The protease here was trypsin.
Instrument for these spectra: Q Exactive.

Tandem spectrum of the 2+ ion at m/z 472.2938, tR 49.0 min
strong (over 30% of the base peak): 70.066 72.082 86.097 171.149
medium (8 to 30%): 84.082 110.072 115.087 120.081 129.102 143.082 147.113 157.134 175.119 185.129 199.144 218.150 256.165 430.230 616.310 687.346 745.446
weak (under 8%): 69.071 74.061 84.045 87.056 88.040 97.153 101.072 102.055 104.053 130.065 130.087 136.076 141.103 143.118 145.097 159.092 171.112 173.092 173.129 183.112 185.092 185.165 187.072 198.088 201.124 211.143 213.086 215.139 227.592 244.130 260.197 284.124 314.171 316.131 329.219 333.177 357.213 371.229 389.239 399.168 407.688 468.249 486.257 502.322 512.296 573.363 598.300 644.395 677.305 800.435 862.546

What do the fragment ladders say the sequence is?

The precursor m/z of 472.2938 at charge 2+ translates to a neutral mass of 942.573 Da.

The y series goes from the C-terminus, and its starting value is water plus a proton (19.018):
y1 147.113: +128.095 = K
y2 260.197: +113.084 = L/I
y3 389.239: +129.042 = E
y4 502.322: +113.083 = L/I
y5 573.363: +71.041 = A
y6 644.395: +71.032 = A
y7 745.446: +101.051 = T
The gap from the last y ion to the whole peptide (MH+) is 198.13, which corresponds to a gap consistent with V + V

Start at 1.007 (a proton) and follow the b series from the N-terminus:
b2 199.144: +198.137 = a gap consistent with V + V
b4 371.229: +172.085 = a mass that would fit A + T

Sequence with mass gaps: <198.137>TAALELK. L = Leu or Ile.

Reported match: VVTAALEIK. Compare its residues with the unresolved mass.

VV accounts for the 198.137 gap (calc. 198.137).
Total: 942.575 Da calculated, 942.573 Da from the precursor.

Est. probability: 0.99
Labelled peaks: 72.082 immonium V, 74.061 immonium T, 84.045 immonium E-H2O, 84.082 immonium K-NH3, 86.097 immonium L/I, 102.055 immonium E, 129.102 y1-H2O, 130.087 y1-NH3, 145.097 internal-TA-CO, 147.113 y1, 157.134 internal-AL-CO, 171.149 a2, 173.092 internal-TA, 173.129 internal-VT-CO, 183.112 internal-VT-H2O, 185.129 internal-AL, 199.144 b2, 201.124 internal-VT, 244.130 internal-TAA, 260.197 y2, 314.171 internal-ALE, 357.213 internal-TAAL, 371.229 b4, 389.239 y3, 502.322 y4, 573.363 y5, 644.395 y6, 745.446 y7
Apparently also in the isolation window: AAIAWPDAK, 2+, precursor 471.76. Ions: 143.082 b2, 218.150 y2, 256.165 b3, 333.177 y3, 430.230 y4, 616.310 y5, 687.346 y6, 800.435 y7